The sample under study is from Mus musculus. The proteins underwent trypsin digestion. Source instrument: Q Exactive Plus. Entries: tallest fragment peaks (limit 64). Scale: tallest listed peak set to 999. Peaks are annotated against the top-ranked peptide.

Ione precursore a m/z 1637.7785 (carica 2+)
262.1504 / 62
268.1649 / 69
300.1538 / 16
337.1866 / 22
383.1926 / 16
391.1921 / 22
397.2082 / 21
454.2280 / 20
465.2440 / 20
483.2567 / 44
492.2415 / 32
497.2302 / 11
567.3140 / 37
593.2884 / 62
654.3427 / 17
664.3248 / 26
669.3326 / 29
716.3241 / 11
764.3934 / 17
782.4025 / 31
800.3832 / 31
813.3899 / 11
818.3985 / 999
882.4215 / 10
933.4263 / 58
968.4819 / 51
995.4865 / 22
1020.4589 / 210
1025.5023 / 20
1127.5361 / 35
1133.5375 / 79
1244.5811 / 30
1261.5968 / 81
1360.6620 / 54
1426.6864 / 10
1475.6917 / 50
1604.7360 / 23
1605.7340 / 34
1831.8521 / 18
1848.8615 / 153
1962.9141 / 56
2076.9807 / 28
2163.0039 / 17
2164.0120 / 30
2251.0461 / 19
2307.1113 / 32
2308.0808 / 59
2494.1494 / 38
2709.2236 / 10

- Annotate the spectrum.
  {"y2": 262.1504, "y3": 391.1921, "y4": 492.2415, "y5": 593.2884, "y6": 664.3248, "y8": 818.3985, "y9": 933.4263, "y10": 1020.4589, "y11": 1133.5375, "y12": 1261.5968, "y13": 1360.6620, "y14": 1475.6917, "y15": 1604.7360, "y17": 1848.8615, "y18": 1962.9141, "y20": 2163.0039, "b3": 300.1538, "b4": 397.2082, "b6": 567.3140, "b7": 654.3427, "b8": 782.4025, "b9": 968.4819, "b10": 1025.5023, "b14": 1426.6864, "y8-H2O": 800.3832, "y12-NH3": 1244.5811, "y17-NH3": 1831.8521, "b8-H2O": 764.3934, "PVA internal": 268.1649, "PVASQ internal": 483.2567, "PVASQW internal": 669.3326, "PFEDVQ internal": 716.3241, "y15 13C": 1605.7340, "y20 13C": 2164.0120}

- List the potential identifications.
  DALPVASQWGSSLNPFEDVQISDPGATTESR (prob. 0.99)

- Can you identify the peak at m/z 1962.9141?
  Assignment for m/z 1962.9141: y18, i.e. the last 18 residues (NPFEDVQISDPGATTESR), charge 1+.

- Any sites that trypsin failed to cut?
  There are none.

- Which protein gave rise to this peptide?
  Rab11 family-interacting protein 1 (Rab11fip1, Q9D620), residues 486 to 516.